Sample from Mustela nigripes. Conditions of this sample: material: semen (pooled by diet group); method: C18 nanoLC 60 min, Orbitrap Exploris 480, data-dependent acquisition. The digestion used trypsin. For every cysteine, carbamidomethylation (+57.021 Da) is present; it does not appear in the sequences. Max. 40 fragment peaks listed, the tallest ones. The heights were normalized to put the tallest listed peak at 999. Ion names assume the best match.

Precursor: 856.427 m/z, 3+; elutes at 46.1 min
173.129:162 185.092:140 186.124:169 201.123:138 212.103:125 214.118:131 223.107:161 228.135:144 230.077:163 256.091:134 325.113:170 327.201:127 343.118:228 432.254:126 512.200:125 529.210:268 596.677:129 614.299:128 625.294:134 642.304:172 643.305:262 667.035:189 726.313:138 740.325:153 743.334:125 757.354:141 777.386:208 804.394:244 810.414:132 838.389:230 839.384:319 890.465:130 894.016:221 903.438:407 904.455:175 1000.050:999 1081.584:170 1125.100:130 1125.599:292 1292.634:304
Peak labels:
  432.254 y4
  903.438 y8
  1292.634 y12
Peptide: AWQYIEEEILGFGKPVCDSLGR [0.60]